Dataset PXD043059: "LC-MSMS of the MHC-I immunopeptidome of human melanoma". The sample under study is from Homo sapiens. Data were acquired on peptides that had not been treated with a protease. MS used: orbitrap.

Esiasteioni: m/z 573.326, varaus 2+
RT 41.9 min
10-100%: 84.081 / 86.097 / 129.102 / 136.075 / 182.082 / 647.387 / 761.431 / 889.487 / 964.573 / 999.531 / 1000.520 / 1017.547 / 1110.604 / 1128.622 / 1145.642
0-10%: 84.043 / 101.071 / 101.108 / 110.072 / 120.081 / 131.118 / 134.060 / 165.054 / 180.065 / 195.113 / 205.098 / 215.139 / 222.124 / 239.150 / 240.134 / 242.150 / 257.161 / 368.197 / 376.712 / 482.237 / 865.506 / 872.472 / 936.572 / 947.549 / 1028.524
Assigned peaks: imm Q-NH3 84.04 | imm K-NH3 84.08 | imm L/I 86.10 | imm Q 101.07 | a1 101.11 | imm Y 136.08 | y1 182.08 | b2-H2O 239.15 | b2-NH3 240.13 | b2 257.16 | b3-NH3 368.20 | b6²⁺ 376.71 | b4-NH3 482.24 | y5 647.39 | y6 761.43 | b7 865.51 | y7 889.49 | a8 936.57 | b8-NH3 947.55 | b8 964.57 | y8-NH3 1000.52 | y8 1017.55 | prec 1145.64
Peptide matches:
#1 KQQNPRLVY, confident, 99%
Modified residues: none; Calculated mass: 1144.6353 Da; Cleavages seen: 7 of 8; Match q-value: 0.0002; From protein: Pyridoxal kinase (PDXK, O00764); Protein positions: 102-110; Measured neutral mass: 1144.637 Da